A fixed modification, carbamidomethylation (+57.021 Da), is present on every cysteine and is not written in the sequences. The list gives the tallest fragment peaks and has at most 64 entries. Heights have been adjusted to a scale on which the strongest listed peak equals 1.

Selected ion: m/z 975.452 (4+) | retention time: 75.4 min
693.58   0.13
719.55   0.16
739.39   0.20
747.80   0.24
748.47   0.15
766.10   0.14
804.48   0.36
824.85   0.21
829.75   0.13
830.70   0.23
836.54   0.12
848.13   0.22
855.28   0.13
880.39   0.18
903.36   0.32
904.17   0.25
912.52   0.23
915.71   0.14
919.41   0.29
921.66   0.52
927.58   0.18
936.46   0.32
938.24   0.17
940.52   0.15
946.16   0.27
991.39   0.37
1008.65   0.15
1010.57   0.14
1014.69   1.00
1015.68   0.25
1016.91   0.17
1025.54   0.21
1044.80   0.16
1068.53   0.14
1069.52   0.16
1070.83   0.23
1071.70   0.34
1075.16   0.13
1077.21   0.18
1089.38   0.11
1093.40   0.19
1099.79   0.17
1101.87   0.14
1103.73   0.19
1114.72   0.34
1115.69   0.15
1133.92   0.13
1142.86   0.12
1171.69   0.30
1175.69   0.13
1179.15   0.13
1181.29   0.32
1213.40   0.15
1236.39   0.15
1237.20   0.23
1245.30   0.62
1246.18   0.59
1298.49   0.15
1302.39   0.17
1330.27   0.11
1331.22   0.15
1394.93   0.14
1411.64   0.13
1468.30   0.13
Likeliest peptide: ETQSSESTNEFGIFNSLWFSLGAFMRQGCDISPR, probable
Calculated mass: 3897.7727 Da
Matched intensity: 32%
Cleavages seen: 12 of 33
Source protein: Glutamate receptor (Gria2, Q4LG64)
Location: 582-615
Observed mass: 3897.779 Da
Residues the ladder does not order: E1-Q3, S4-N9, G12-I13, S16-L17, S20-G22, A23-Q27, G28-R34
Fragment assignments:
* 719.55 = y12^2+
* 804.48 = y7
* 848.13 = y15^2+
* 921.66 = y16^2+
* 936.46 = b17^2+ or y24^3+
* 1014.69 = y17^2+
* 1093.40 = b10
* 1114.72 = y19^2+
* 1171.69 = y20^2+
* 1181.29 = y31^3+
* 1245.30 = y21^2+
* 1330.27 = y23^2+
* 1468.30 = y25^2+

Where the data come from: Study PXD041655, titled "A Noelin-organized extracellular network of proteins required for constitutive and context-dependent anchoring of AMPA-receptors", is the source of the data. The study covers Mus musculus and Rattus norvegicus. Sample conditions: method: Orbitrap Elite, nanoLC-MS/MS, CID top-10, positive; genotype: Noelin-1/2/3 triple knockout; treatment: affinity purification with anti-GluA1-4 antibody mix. Digest: trypsin. Fragmentation mode: CID. Low-resolution MS/MS; allow 0.5 m/z on fragment masses.